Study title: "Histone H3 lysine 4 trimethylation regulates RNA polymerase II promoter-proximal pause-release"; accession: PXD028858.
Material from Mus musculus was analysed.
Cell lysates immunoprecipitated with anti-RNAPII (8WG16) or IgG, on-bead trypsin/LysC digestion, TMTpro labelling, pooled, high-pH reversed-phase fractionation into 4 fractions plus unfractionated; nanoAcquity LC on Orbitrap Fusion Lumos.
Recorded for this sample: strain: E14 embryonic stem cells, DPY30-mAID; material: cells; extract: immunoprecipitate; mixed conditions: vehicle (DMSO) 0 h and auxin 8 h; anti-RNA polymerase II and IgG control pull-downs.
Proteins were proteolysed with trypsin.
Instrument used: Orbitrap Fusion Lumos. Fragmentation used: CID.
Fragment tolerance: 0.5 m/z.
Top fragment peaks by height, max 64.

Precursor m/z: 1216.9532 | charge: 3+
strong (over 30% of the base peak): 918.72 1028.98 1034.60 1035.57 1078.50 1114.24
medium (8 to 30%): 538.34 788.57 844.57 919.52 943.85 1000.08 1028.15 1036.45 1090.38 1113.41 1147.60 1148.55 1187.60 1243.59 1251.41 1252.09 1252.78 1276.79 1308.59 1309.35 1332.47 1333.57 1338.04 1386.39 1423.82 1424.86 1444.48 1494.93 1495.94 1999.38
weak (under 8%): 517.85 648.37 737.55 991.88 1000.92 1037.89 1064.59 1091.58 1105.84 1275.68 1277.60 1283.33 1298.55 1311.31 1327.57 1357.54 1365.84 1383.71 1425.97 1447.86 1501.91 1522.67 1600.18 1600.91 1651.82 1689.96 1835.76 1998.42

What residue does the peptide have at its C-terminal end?
Lysine [K].

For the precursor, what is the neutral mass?
3647.838 Da [(m/z − 1.00728) × 3].

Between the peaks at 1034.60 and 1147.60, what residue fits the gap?
Here the gap is 113.00, a match for leucine or isoleucine (L/I) with its residue mass of 113.08.

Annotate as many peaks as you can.
y_2 at 538.34 | y_4 at 737.55 | y_7 at 1034.60 | y_7++ at 517.85 | y_8 at 1147.60 | y_9 at 1276.79 | y_10 at 1423.82 | y_11 at 1494.93 | y_16++ at 1037.89 | b_3 at 648.37 | b_5 at 844.57 | b_7 at 1090.38 | b_9 at 1332.47 | b_13 at 1835.76 | b_13++ at 918.72 | b_14++ at 1000.08 | b_15++ at 1028.98 | b_16++ at 1078.50 | b_17++ at 1113.41 | b_19++ at 1252.09 | b_20++ at 1308.59 | b_23-H2O++ at 1447.86 | b_11++ or y_12-H2O++ at 788.57 | y_7 isotope at 1035.57 | b_7 isotope at 1091.58 | y_8 isotope at 1148.55 | y_9 isotope at 1277.60 | b_9 isotope at 1333.57 | y_10 isotope at 1424.86 | y_11 isotope at 1495.94

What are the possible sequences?
[TMTpro]-DNNPVVM[Oxidation]LENELM[Oxidation]YGVAFELPAEAQSK[TMTpro] (confidence 99%)

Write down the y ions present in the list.
y2, y4, y7, y8, y9, y10, y11 and y16.